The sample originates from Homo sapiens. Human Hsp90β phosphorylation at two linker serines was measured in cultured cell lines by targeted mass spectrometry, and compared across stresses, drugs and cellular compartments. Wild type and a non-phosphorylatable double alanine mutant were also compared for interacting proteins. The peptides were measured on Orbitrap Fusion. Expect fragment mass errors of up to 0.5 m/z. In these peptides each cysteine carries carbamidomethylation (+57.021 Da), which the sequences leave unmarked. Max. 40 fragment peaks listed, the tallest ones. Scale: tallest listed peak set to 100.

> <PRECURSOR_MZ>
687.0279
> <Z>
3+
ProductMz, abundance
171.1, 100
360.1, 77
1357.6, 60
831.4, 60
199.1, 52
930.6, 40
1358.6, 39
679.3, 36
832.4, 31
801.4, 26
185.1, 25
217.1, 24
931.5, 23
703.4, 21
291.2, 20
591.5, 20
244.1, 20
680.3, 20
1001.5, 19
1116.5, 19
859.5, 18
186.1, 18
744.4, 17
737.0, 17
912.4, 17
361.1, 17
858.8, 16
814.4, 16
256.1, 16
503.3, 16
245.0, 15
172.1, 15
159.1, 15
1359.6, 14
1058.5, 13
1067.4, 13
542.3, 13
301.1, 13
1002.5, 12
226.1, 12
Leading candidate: VVGSPFDPTTEQGPQIDK[+8.0142]K[+8.0142]
Chance of being right: 99%
Formula: C78[13C]12H143N19[15N]4O31 | Theoretical neutral mass: 2058.0604 Da | Precursor mass error: +0.7 ppm | Share of listed intensity explained: 45% | Bonds covered: 9 of 18 | Protein match: Retinal dehydrogenase 2 (ALDH1A2, O94788) | Position in protein: 348-366 | Taxon: Homo sapiens | Stretches of unproven order: P5-F6, P8-T10, E11-Q12, P14-D17
What each peak is:
a2	171.1
b2	199.1
b3	256.1
y2	291.2
y12 2+	679.3
y13 2+	737.0
y6	744.4
y7	801.4
y15 2+	858.8
y8-NH3	912.4
b10	1001.5
b10 isotope	1002.5
y9	1058.5
y12	1357.6
y12 isotope	1358.6